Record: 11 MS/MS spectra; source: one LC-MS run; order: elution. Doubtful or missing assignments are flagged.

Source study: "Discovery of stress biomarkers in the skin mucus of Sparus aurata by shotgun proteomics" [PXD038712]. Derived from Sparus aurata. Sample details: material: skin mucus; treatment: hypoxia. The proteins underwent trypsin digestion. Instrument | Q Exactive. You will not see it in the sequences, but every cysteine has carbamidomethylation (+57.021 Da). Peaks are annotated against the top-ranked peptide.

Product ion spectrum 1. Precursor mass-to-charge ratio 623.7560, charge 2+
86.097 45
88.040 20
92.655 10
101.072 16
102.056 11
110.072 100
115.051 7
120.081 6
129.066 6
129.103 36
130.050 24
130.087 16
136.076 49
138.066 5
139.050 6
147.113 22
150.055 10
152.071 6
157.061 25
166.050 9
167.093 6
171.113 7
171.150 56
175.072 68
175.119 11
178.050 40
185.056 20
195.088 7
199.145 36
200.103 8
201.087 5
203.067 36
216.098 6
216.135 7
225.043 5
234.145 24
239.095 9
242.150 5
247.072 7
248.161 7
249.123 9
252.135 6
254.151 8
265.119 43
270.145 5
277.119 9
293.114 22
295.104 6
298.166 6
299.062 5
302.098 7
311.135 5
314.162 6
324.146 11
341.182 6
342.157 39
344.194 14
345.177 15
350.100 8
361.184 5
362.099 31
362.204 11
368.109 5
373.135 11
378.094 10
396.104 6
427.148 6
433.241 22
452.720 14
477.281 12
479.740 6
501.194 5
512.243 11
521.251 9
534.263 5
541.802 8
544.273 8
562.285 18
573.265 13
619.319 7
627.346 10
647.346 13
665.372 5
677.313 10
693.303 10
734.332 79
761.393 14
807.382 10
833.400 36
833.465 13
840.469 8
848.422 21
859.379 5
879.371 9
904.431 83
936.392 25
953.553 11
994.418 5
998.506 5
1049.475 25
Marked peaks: nothing assigned
Match: unassigned
Some peaks fit a peptide that may have been co-isolated: YELGRPPANTK/2 at m/z 623.33, with y1+ 147.113, y2+ 248.161, b2+ 293.114, y3+ 362.204, y4+ 433.241, b5+ 619.319, y6+ 627.346, y8+ 840.469, y9+ 953.553, b9+ 998.506

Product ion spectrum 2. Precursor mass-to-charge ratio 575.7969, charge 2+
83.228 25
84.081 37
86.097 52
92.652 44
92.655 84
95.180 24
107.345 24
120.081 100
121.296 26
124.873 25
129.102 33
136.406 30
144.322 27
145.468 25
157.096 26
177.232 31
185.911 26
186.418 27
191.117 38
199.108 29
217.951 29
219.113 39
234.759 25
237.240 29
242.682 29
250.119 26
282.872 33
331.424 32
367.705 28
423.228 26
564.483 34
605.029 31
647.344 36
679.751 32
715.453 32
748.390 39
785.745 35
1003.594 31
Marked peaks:
647.344	y6+
748.390	y7+
423.228	y8++
219.113	b2+
191.117	a2+
120.081	immonium F
Match: AFSPTTVNTGR (leaning, 80%)

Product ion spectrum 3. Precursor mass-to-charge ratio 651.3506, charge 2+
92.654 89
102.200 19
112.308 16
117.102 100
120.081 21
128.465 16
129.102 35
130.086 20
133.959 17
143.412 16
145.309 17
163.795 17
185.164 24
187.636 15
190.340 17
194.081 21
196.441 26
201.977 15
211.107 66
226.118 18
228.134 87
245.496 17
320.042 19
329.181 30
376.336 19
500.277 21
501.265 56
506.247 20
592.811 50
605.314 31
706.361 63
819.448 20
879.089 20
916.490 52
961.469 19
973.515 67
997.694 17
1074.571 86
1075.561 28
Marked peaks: nothing assigned
Match: no reliable match

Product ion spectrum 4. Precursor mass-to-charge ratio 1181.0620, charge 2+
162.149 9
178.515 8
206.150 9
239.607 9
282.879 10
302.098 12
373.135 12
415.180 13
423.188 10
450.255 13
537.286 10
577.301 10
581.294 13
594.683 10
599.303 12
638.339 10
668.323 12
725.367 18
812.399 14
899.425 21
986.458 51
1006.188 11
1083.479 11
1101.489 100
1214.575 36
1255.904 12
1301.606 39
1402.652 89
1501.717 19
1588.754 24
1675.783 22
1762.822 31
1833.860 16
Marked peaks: nothing assigned
Match: not identified

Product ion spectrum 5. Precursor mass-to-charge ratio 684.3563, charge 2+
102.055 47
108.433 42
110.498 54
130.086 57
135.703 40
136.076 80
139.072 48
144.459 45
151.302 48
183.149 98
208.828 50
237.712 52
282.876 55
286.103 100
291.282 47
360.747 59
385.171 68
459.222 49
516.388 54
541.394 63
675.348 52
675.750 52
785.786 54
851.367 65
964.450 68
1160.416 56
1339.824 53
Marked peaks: nothing assigned
Match: unknown

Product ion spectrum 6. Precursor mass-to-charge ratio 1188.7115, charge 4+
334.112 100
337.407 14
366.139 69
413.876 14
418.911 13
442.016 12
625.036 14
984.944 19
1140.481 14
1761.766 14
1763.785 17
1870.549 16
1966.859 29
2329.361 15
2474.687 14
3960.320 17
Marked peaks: nothing assigned
Match: unidentified

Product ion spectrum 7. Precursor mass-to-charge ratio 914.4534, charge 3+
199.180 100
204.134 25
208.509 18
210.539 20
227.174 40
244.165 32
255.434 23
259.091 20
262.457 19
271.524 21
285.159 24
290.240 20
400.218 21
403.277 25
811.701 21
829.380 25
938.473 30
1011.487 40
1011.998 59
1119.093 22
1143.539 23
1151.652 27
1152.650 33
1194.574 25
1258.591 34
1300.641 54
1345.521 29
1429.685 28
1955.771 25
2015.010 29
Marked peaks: nothing assigned
Match: unassigned

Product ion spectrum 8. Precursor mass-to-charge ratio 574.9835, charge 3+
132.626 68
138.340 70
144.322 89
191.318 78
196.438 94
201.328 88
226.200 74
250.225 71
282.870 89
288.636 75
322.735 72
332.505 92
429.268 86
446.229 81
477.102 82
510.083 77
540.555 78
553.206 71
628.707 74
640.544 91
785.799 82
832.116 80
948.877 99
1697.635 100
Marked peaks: nothing assigned
Match: unknown

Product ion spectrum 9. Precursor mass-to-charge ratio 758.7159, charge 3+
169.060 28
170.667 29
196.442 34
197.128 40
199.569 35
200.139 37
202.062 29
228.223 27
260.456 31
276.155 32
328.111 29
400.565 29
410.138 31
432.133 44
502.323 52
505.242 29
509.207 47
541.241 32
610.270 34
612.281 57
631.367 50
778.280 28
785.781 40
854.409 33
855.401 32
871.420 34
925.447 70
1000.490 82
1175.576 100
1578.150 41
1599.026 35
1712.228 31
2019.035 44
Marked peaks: nothing assigned
Match: unassigned

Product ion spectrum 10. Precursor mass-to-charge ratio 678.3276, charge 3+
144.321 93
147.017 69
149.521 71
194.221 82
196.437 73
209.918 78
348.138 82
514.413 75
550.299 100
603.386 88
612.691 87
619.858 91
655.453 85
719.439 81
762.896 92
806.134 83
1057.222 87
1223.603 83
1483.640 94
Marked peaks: nothing assigned
Match: unidentified

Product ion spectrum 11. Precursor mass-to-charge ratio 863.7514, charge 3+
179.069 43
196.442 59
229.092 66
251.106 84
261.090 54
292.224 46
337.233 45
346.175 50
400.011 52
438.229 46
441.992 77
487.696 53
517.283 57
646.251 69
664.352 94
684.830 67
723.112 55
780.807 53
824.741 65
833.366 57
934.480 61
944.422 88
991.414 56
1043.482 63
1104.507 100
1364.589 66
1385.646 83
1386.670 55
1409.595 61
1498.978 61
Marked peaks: nothing assigned
Match: unknown